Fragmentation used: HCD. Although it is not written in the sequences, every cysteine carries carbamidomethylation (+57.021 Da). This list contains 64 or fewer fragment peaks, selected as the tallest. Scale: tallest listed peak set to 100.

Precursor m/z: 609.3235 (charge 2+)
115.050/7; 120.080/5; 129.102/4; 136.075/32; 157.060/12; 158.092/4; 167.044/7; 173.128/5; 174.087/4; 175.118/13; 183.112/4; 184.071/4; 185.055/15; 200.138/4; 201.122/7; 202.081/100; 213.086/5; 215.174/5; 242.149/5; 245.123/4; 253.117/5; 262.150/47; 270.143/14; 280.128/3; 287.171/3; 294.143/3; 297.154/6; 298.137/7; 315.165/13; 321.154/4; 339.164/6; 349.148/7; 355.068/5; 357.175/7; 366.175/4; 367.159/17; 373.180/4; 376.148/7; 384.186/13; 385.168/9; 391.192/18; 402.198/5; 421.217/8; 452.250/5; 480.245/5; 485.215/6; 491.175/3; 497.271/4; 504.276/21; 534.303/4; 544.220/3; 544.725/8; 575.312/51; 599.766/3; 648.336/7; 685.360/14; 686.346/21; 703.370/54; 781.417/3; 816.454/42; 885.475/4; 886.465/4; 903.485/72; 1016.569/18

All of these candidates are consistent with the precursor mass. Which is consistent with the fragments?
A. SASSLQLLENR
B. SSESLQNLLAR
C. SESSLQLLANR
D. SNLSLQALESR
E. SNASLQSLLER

Best fit: D
b and y ions with a match: 1 for A, 1 for B, 1 for C, 13 for D and 3 for E.

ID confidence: 99%
Interpreted peaks: 158.092 [y1-NH3]; 173.128 [LS-CO internal]; 174.087 [a2]; 175.118 [y1]; 183.112 [LS-H2O internal]; 184.071 [b2-H2O]; 185.055 [b2-NH3]; 201.122 [LS internal]; 202.081 [b2]; 242.149 [LQ internal]; 245.123 [y2-NH3]; 262.150 [y2]; 287.171 [a3]; 297.154 [b3-H2O]; 298.137 [b3-NH3]; 315.165 [b3]; 373.180 [y3-H2O]; 384.186 [b4-H2O]; 385.168 [b4-NH3]; 391.192 [y3]; 402.198 [b4]; 452.250 [y8²⁺]; 497.271 [b5-H2O]; 504.276 [y4]; 575.312 [y5]; 685.360 [y6-H2O]; 686.346 [y6-NH3]; 703.370 [y6]; 816.454 [y7]; 885.475 [y8-H2O]; 886.465 [y8-NH3]; 903.485 [y8]; 1016.569 [y9]